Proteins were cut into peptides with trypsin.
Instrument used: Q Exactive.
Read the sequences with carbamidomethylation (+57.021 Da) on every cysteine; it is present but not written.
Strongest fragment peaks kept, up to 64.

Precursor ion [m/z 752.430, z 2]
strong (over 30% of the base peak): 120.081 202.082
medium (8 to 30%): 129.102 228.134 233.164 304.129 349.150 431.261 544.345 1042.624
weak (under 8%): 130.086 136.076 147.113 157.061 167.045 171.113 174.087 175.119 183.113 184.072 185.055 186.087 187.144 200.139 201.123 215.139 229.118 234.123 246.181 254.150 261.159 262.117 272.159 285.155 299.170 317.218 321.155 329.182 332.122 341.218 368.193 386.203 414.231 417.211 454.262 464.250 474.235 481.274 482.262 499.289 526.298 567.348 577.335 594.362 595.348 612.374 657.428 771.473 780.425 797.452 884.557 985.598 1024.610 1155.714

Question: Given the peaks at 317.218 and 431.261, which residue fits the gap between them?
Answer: Spacing 114.043 -> asparagine (N), residue mass 114.043.

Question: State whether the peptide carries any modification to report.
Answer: No.

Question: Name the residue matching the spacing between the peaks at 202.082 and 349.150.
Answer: The residue matching the gap of 147.068 is phenylalanine (F), residue mass 147.068.

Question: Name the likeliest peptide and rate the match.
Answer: SNFLGTLNLINAVK (99%)

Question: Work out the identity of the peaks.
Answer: b2 202.08, immonium F 120.08, b3 349.15, y4 431.26, y10 1042.62, internal-LN 228.13, y1-H2O 129.10, internal-FL-CO 233.16, y5 544.35, b2-NH3 185.06, y1 147.11, internal-LNL 341.22, y7 771.47, a2 174.09, y2 246.18, internal-LGT-H2O 254.15, internal-INA 299.17, y1-NH3 130.09, internal-NAV 285.16, y8 884.56, internal-GTLN 386.20, y3 317.22, y4-NH3 414.23, y11 1155.71, internal-FL 261.16, internal-NA 186.09, y6 657.43, b3-NH3 332.12, y10-H2O 1024.61, a3 321.16, internal-NF-CO 234.12, internal-LN-CO 200.14, y9 985.60, internal-TLN 329.18, internal-LG 171.11, internal-LGT 272.16, internal-TL 215.14, internal-TL-CO 187.14, internal-NF 262.12, b2-H2O 184.07

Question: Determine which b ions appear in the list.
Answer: b2 and b3.

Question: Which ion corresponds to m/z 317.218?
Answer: The peak at m/z 317.218 is assigned to y3, which represents the last 3 residues (AVK), charge 1+.

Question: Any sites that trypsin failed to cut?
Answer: Zero missed sites.